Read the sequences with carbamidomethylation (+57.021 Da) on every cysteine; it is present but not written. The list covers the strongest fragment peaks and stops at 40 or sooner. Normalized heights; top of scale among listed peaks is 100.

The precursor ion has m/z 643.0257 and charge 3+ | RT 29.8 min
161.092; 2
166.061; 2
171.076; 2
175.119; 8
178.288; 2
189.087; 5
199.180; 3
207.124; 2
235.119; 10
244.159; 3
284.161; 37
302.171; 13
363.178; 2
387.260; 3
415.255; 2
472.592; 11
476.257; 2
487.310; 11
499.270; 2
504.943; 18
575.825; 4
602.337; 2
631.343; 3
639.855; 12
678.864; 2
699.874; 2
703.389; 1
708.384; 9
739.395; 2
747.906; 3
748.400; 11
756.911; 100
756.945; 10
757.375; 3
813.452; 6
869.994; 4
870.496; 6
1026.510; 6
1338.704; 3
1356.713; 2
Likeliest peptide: TSLIPHQLNIAHDVGRR (prob. 99%)
Chemical formula: C83H139N29O24
Intensity explained: 81%
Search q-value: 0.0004
Protein match: RNA polymerase-associated protein RapA (rapA, P60241)
Residues: 152-168
Annotation: a2 at 161.092; b2-H2O at 171.076; y1 at 175.119; b2 at 189.087; PH-CO internal at 207.124; PH internal at 235.119; y4^2+ at 244.159; b3-H2O at 284.161; b3 at 302.171; PHQ internal at 363.178; a4 at 387.260; b4 at 415.255; y4 at 487.310; y10^2+ at 575.825; y5 at 602.337; y11-NH3^2+ at 631.343; y11^2+ at 639.855; y12-NH3^2+ at 699.874; PHQLNI internal at 703.389; y12^2+ at 708.384; y6 at 739.395; y13-H2O^2+ at 747.906; y13-NH3^2+ at 748.400; y13^2+ at 756.911; y14^2+ at 813.452; y15^2+ at 869.994; y15^2+ isotope at 870.496

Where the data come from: The origin of the sample is Escherichia coli. Conditions of this sample: run type: fraction series; strain: K12; material: affinity pull-down eluate from cell lysate; genotype: SPA-tagged yacL; treatment: anti-FLAG pull-down, bait YacL; extract: sulfo-SDA crosslinked tryptic peptides, peptide size exclusion fraction; fraction: SEC fraction 09. The digest was prepared with trypsin. Run on Orbitrap Fusion Lumos.